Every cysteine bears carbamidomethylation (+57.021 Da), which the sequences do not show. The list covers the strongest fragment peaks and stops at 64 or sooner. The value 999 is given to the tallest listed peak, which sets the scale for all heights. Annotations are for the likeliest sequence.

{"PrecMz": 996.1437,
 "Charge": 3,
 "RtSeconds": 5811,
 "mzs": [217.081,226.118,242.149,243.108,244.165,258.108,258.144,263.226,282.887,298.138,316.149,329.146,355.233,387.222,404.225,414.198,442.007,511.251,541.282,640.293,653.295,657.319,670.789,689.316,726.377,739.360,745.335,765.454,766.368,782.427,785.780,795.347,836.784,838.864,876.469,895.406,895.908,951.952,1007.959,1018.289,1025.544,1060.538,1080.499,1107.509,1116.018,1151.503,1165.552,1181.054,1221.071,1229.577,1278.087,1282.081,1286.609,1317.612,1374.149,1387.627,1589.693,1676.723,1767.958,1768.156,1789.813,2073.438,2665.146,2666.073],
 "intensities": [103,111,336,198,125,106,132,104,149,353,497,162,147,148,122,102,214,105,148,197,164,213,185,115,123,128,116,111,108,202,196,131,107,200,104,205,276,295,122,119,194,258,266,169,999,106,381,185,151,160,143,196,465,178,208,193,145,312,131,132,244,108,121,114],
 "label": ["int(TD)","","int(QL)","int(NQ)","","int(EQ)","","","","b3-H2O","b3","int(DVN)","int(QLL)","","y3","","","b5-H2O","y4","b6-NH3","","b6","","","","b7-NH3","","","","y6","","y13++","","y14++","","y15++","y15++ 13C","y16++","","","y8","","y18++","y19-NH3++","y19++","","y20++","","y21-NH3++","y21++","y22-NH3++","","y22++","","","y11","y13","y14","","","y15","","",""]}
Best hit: VTDVNQVAEQLLSSDSCDKDQIHQTR
Chance of being right: 99%
Modifications: only the fixed ones
Elemental formula: C121H200N38O48S
Mass error: -0.2 ppm
Matched intensity: 64%
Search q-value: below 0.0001
Protein's organism: Sparus aurata
Measured neutral mass: 2985.409 Da
Order not fixed by the main ion series: V1-D3, E9-Q10, S14-D15, S16-D18, K19-D20, Q21-I22, Q24-R26

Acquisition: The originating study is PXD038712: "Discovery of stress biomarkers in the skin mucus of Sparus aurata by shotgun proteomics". The sample was obtained from Sparus aurata. Sample details: material: skin mucus; treatment: hypoxia. The enzyme used for digestion was trypsin. The peptides were measured on Q Exactive.